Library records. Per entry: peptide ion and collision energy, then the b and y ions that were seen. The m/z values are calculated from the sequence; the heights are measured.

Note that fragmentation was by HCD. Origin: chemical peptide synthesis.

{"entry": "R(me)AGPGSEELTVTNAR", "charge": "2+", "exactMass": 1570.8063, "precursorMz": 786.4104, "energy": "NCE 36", "peak_mz": [175.119,246.156,399.691,461.247,661.363,665.833,669.331,774.447,798.374,903.489,911.458,1012.506,1032.532,1111.574,1176.585,1273.638,1326.665,1330.660,1397.702,1401.697], "intensity": [999,140,120,130,140,130,140,579,639,519,200,470,170,310,160,150,120,380,170,340], "ann": ["y1","y2","b8^2","y4","y6","y13^2","b7","y7","b8","y8","b9","b10","y9","b11","y11","y12","b13","y13","b14","y14"]}

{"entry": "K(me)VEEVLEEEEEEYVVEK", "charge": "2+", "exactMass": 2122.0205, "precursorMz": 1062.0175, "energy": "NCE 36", "peak_mz": [147.113,242.186,276.155,371.229,375.224,474.292,485.758,500.271,550.280,599.340,614.801,637.356,679.322,712.424,743.843,766.398,841.467,895.441,970.509,1024.483,1099.552,1228.594,1282.568,1357.637,1411.611,1486.680,1524.695,1649.743,1748.811], "intensity": [480,160,579,320,769,400,140,809,230,919,370,300,320,919,130,130,999,60,879,60,849,849,60,529,120,979,50,220,60], "ann": ["y1","b2","y2","b3","y3","y4","b8^2","b4","b9^2","b5","b10^2","y5","b11^2","b6","b12^2","y6","b7","y7","b8","y8","b9","b10","y10","b11","y11","b12","y12","b13","b14"]}

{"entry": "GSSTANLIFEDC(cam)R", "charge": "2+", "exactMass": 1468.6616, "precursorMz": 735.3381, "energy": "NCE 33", "peak_mz": [145.061,175.119,335.150,404.178,450.177,518.221,579.219,631.305,726.288,744.389,839.372,952.456,1066.499,1137.536,1238.583,1325.615], "intensity": [50,80,779,30,150,20,200,70,999,20,929,330,539,250,50,10], "ann": ["b2","y1","y2","b5","y3","b6","y4","b7","y5","b8","y6","y7","y8","y9","y10","y11"]}

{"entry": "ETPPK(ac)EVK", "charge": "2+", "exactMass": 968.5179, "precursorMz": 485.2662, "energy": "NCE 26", "peak_mz": [147.113,231.098,246.181,321.695,370.221,375.224,545.329,642.382,739.435], "intensity": [30,60,40,10,999,20,20,140,320], "ann": ["y1","b2","y2","y5^2","y6^2","y3","y4","y5","y6"]}

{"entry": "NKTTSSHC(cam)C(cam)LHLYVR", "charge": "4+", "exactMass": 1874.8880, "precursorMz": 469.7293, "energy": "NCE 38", "peak_mz": [175.119,243.145,274.187,275.671,344.193,378.685,400.742,419.871,437.251,448.882,458.701,477.892,480.758,511.575,538.716,545.257,550.335,560.773,619.305,629.303,672.819,687.394,716.335,766.858,800.478,817.382,960.508,1120.539,1257.598], "intensity": [430,80,190,20,210,10,30,160,919,50,20,90,60,90,10,40,999,320,20,320,140,500,160,70,200,20,210,260,20], "ann": ["y1","b2","y2","y4^2","b3","b7^2","y6^2","y9^3","y3","y10^3","b8^2","y11^3","y7^2","y12^3","b9^2","y13^3","y4","y8^2","b6","y9^2","y10^2","y5","y11^2","y12^2","y6","y13^2","y7","y8","y9"]}

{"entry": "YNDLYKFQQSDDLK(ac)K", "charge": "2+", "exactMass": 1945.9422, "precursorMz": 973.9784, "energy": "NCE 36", "peak_mz": [147.113,278.114,317.218,393.140,430.302,506.225,545.329,747.388,875.447,944.451,1150.574,1278.669], "intensity": [140,180,440,999,160,110,100,140,30,30,150,100], "ann": ["y1","b2","y2","b3","y3","b4","y4","y6","y7","b7","y9","y10"]}

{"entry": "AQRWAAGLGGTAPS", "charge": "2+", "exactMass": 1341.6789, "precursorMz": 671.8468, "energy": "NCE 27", "peak_mz": [200.103,203.103,274.140,356.204,427.735,456.246,484.757,489.230,535.281,542.283,570.799,613.320,684.358,741.379,854.463,911.485,968.506,1069.554,1140.591], "intensity": [10,999,90,20,30,20,20,20,70,20,40,40,60,20,90,30,30,70,460], "ann": ["b2","y2","y3","b3","b8^2","b9^2","b10^2","y6","b11^2","b4","b12^2","b5","b6","b7","b8","b9","b10","b11","b12"]}

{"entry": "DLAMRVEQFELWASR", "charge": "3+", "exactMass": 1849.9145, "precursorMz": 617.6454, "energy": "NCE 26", "peak_mz": [175.119,229.118,260.137,262.151,300.155,316.679,333.188,454.735,472.237,519.267,545.771,587.297,610.292,632.352,666.834,686.365,710.870,759.874,761.394,776.390,795.393,811.909,815.408,908.462,943.467,1036.521,1090.535,1219.578,1332.662], "intensity": [20,250,40,60,70,50,190,20,80,480,90,50,90,370,20,30,60,20,180,240,10,999,90,110,190,30,60,120,50], "ann": ["y1","b2","y4^2","y2","b3","y5^2","y3","y7^2","b8^2","y4","b9^2","b5","b10^2","y5","b11^2","b6","y11^2","b12^2","y6","y12^2","b13^2","y13^2","b7","y7","b8","y8","b9","b10","b11"]}

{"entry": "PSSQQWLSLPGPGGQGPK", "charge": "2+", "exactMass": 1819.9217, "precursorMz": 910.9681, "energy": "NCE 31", "peak_mz": [185.092,244.166,301.187,400.183,486.267,528.241,543.289,640.341,697.363,714.321,794.416,827.405,907.500,914.437,994.532,1027.521,1107.616,1293.695,1421.754], "intensity": [20,20,40,100,40,110,20,100,70,90,999,70,140,40,300,50,190,140,30], "ann": ["b2","y2","y3","b4","y5","b5","y6","y7","y8","b6","y9","b7","y10","b8","y11","b9","y12","y13","y14"]}

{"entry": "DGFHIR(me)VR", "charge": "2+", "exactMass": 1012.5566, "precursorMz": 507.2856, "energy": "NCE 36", "peak_mz": [173.056,175.119,274.187,347.727,370.696,421.261,444.304,449.772,457.183,557.388,570.267,694.447,740.384,839.452], "intensity": [20,250,50,110,30,50,30,999,130,30,40,10,50,20], "ann": ["b2","y1","y2","y5^2","b6^2","y6^2","y3","y7^2","b4","y4","b5","y5","b6","b7"]}

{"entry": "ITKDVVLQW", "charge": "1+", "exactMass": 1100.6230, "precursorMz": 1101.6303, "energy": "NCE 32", "peak_mz": [215.139,333.156,343.234,446.240,458.261,557.329,656.398,769.482,887.499,897.540], "intensity": [80,90,60,40,679,929,999,559,100,400], "ann": ["b2","y2","b3","y3","b4","b5","b6","b7","y7","b8"]}

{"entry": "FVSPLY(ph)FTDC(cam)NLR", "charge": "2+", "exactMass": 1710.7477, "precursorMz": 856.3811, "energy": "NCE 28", "peak_mz": [175.119,247.144,334.176,562.277,641.270,677.304,689.797,733.313,778.351,925.420,1168.449,1281.533,1378.586,1465.618], "intensity": [40,80,40,70,50,60,999,320,80,190,190,50,140,110], "ann": ["y1","b2","b3","y4","y9^2","y5","y10^2","y11^2","y6","y7","y8","y9","y10","y11"]}